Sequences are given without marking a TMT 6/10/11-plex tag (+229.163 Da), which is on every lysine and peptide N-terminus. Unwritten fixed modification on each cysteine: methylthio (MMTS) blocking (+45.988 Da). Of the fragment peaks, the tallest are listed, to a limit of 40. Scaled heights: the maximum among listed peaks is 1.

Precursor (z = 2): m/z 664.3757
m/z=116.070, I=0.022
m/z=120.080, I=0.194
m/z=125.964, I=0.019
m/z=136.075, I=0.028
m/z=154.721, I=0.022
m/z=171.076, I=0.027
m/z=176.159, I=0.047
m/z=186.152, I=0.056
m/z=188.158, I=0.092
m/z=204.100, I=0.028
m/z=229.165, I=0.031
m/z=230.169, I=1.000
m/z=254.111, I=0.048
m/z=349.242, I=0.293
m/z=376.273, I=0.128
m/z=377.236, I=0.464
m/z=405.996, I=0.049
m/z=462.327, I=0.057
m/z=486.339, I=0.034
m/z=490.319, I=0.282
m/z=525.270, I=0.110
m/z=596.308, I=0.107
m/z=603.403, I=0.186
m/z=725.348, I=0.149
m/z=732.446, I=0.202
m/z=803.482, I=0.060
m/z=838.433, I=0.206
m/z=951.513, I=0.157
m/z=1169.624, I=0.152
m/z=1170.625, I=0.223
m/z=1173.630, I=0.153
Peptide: FLLEACK (0.98)
Chemical formula: C55[13C]8H104N10[15N]2O14S2
Calculated mass: 1326.7445 Da
Explained intensity: 78%
Backbone bonds with an ion: 6 of 6
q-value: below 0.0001
Interpreted peaks: 376.273 y1, 525.270 y2, 596.308 y3, 725.348 y4, 838.433 y5, 951.513 y6, 377.236 b1, 490.319 b2, 603.403 b3, 732.446 b4, 803.482 b5, 349.242 a1, 462.327 a2, 120.080 imm. F, 230.169 intact tag

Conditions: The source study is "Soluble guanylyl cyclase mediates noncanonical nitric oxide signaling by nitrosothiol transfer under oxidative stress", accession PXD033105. Organisms in this study: Mus musculus and Rattus norvegicus. The digest was prepared with trypsin. The instrument was Q Exactive HF.